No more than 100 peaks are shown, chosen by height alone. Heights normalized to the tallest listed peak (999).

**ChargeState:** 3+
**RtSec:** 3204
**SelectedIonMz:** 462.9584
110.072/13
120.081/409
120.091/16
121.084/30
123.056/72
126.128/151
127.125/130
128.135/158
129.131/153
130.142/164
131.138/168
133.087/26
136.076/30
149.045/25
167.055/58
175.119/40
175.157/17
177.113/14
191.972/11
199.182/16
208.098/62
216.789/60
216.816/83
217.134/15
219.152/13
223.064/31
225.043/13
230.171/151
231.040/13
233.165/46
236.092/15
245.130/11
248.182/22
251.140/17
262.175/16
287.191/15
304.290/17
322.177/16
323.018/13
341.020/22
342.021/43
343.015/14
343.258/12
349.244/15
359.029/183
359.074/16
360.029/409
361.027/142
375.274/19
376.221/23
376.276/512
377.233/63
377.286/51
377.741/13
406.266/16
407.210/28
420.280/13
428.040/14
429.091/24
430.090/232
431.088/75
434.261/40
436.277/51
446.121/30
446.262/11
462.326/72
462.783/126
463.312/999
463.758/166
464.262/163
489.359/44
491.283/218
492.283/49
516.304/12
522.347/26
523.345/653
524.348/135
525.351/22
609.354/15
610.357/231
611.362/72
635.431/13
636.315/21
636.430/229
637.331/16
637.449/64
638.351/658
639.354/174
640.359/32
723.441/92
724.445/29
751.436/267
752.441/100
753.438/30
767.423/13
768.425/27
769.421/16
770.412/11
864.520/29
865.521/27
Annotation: 376.28 [y1] | 523.35 [y2] | 262.18 [y2 2+] | 636.43 [y3] | 287.19 [b1] | 434.26 [b2] | 491.28 [b3] | 638.35 [b4] | 751.44 [b5] | 864.52 [b6] | 406.27 [a2] | 610.36 [a4] | 723.44 [a5] | 120.08 [imm. F] | 230.17 [intact tag] | 126.13 [reporter] | 127.13 [reporter] | 128.14 [reporter] | 129.13 [reporter] | 130.14 [reporter] | 131.14 [reporter] | 121.08 [imm. F isotope] | 492.28 [b3 isotope] | 524.35 [y2 isotope] | 525.35 [y2 2nd isotope] | 611.36 [a4 isotope] | 639.35 [b4 isotope] | 640.36 [b4 2nd isotope] | 724.45 [a5 isotope] | 752.44 [b5 isotope] | 865.52 [b6 isotope]
First choice: (+229.16)-GFGFILFK(+229.16)
Probability correct: 0.99
Modifications: a TMT 6/10/11-plex tag on the N-terminus and a TMT 6/10/11-plex tag on K8 | Theoretical neutral mass: 1385.8477 Da | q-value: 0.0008

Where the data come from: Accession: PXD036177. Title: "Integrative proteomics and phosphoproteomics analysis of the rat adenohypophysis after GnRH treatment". The sample is from Rattus norvegicus. Sample conditions: material: adenohypophysis; multiplexed conditions: negative control and GnRH (gonadorelin) treated. The proteins had been digested by trypsin. Mass spectrometer Q Exactive HF, fragmentation HCD.